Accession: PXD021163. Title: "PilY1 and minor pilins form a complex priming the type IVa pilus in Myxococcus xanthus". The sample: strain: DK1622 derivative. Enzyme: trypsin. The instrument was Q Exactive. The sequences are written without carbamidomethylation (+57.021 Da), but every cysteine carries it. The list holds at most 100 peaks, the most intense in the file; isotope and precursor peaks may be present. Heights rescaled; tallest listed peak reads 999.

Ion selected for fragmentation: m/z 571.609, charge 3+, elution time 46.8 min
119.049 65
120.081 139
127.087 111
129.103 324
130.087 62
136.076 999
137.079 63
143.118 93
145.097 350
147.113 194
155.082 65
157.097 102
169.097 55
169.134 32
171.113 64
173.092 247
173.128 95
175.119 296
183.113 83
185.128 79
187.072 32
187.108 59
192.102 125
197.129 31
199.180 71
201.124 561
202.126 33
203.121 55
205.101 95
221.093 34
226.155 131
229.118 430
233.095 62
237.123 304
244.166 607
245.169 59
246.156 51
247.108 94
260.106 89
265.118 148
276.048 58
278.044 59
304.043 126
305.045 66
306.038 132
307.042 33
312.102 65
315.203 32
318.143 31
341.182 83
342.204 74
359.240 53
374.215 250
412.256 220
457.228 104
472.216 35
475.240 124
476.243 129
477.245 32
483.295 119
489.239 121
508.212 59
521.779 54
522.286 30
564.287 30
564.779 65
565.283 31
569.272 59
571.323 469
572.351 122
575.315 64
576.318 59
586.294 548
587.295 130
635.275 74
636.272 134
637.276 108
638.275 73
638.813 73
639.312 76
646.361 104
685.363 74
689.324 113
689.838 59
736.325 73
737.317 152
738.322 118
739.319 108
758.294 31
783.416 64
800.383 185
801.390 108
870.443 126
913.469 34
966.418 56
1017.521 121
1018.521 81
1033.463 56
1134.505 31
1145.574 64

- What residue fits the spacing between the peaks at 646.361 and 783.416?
  The distance between the peaks is 137.055, which fits the residue mass of histidine (H), 137.059.

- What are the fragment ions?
  147.113 is y1; 244.166 is y2; 315.203 is y3; 412.256 is y4; 483.295 is y5; 646.361 is y6; 783.416 is y7; 870.443 is y8; 1017.521 is y9; 1145.574 is y10; 638.813 is y11^2; 173.092 is b2; 129.103 is y1-H2O; 130.087 is y1-NH3; 226.155 is y2-H2O; 564.287 is y10-H2O^2; 564.779 is y10-NH3^2; 155.082 is b2-H2O; 318.143 is b3-H2O; 145.097 is a2; 120.081 is Imm-F; 136.076 is Imm-Y; 137.079 is Imm-Y+i; 245.169 is y2+i; 565.283 is y10-NH3^2+i; 639.312 is y11^2+i; 1018.521 is y9+i

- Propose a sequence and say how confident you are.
  ATYTMQFSHYAPAPK
Conf.: confident, 99%

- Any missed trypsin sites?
  No.